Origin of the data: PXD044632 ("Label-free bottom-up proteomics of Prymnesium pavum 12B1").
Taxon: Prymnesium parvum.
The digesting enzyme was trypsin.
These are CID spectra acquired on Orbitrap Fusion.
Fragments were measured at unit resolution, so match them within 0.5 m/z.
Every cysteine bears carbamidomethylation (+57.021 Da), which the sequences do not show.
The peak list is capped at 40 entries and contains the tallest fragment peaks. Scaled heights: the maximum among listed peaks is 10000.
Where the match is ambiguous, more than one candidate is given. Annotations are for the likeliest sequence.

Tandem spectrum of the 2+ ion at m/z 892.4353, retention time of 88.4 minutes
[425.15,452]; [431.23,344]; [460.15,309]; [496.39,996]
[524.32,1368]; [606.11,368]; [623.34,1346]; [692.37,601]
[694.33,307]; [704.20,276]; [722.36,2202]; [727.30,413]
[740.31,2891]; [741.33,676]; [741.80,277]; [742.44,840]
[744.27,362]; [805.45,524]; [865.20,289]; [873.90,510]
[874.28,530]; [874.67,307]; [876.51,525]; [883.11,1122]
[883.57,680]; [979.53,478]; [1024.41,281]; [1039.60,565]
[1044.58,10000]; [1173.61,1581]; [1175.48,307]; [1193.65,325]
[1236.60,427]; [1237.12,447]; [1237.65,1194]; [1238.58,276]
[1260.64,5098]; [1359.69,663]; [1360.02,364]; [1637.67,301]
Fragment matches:
  692.37 y6
  805.45 y7 +L
  876.51 y8 +A
  1044.58 y10 +PA
  1173.61 y11 +E
  1260.64 y12 +S
  1359.69 y13 +V
  425.15 b4
  524.32 b5 +V
  740.31 b7 +SE
  979.53 b10 +PAA
  1193.65 b12 +LT
  1637.67 b16
  722.36 b7-H2O
  1175.48 b12-H2O
  496.39 a5
  883.11 parent-H2O++
  741.33 b7 13C
Possible peptides:
#1 GGFYVSEPAALTEESVK - 99%
Molecular formula: C80H122N18O28; Theoretical neutral mass: 1782.8676 Da; Precursor mass error: -6.5 ppm; Share of listed intensity explained: 74%; Protein: Thioredoxin domain-containing protein (AB1Y20_001130, A0AB34KCP5); Residues whose order the peaks leave open: G1-Y4, P8-A9, E13-V16